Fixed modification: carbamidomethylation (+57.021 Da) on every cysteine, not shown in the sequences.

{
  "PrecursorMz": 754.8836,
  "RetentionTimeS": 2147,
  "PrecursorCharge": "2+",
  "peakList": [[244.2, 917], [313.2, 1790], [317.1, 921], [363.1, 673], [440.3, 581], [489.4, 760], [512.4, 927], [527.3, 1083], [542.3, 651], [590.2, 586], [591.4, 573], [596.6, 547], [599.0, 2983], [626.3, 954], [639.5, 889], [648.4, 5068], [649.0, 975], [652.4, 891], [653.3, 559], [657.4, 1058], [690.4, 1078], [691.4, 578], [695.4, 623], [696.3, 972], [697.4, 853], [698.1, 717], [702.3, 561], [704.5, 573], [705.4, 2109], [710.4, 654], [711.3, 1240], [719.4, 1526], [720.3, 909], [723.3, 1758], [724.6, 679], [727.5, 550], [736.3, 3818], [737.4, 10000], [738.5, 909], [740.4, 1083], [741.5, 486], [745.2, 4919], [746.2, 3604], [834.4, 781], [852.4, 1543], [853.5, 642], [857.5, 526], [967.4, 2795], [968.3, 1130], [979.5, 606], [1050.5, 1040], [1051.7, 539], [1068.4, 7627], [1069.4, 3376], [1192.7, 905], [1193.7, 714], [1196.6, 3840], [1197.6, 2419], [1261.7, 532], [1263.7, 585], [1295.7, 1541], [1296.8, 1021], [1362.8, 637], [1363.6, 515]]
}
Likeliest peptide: NVVKTDEAYGDAVK
Probability: 0.99
Mods: none | Elemental formula: C65H105N17O24 | Calculated monoisotopic mass: 1507.7518 Da | Mass error: +0.5 ppm | Share of listed intensity explained: 52% | Cleavages seen: 11 of 13 | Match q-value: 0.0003 | Precursor neutral mass: 1507.753 Da
Assigned peaks: y(3) (317.1), y(5) (489.4), y(6) (652.4), y(7) (723.3), y(8) (852.4), y(9) (967.4), y(10) (1068.4), y(11) (1196.6), y(11)++ (599.0), y(12) (1295.7), y(12)++ (648.4), b(3) (313.2), b(5) (542.3), b(6) (657.4), b(8) (857.5), b(11) (1192.7), b(12) (1263.7), b(13) (1362.8), y(7)-H2O (705.4), y(8)-H2O (834.4), y(10)-H2O (1050.5), y(12)-H2O++ or b(6)-H2O (639.5), y(8) iso1 (853.5), y(9) iso1 (968.3), y(10)-H2O iso1 (1051.7), y(10) iso1 (1069.4), b(11) iso1 (1193.7), y(11) iso1 (1197.6), y(12) iso1 (1296.8)

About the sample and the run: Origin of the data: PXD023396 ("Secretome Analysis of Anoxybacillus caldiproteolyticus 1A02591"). The sample derives from Thermaerobacillus caldiproteolyticus. Experimental condition: strain: 1A02591; material: culture supernatant (secretome); medium: casein medium (0.3% casein, 0.2% yeast extract, artificial seawater, pH 7.5); time: 12 h growth at 55°C; extract: TCA/acetone precipitated proteins, trypsin digest; genome: JAEILW000000000. The proteins underwent trypsin digestion. Spectra were acquired by CID fragmentation; the instrument was LTQ Orbitrap Elite. Fragment tolerance: 0.5 m/z.